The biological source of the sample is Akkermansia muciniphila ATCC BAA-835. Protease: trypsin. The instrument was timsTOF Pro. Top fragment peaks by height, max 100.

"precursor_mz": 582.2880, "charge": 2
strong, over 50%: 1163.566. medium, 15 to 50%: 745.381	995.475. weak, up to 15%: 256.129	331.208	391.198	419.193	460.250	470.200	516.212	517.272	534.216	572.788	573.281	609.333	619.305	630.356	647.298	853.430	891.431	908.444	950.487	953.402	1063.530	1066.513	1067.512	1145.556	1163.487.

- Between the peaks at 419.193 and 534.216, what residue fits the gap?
  The gap amounts to 115.023; the matching residue is aspartate (D) at residue mass 115.027.

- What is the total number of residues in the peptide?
  Peptide length = 11 residues.

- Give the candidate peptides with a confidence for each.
  PASYDLGEGVR, high

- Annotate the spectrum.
  m/z 256.13: b3
m/z 331.21: y3
m/z 391.20: a4
m/z 419.19: b4
m/z 460.25: y4
m/z 516.21: b5-H2O
m/z 517.27: y5
m/z 534.22: b5
m/z 573.28: p-H2O²⁺
m/z 619.31: a6
m/z 630.36: y6
m/z 647.30: b6
m/z 745.38: y7
m/z 908.44: y8
m/z 995.48: y9
m/z 1066.51: y10
m/z 1067.51: y10 M+1
m/z 1163.57: p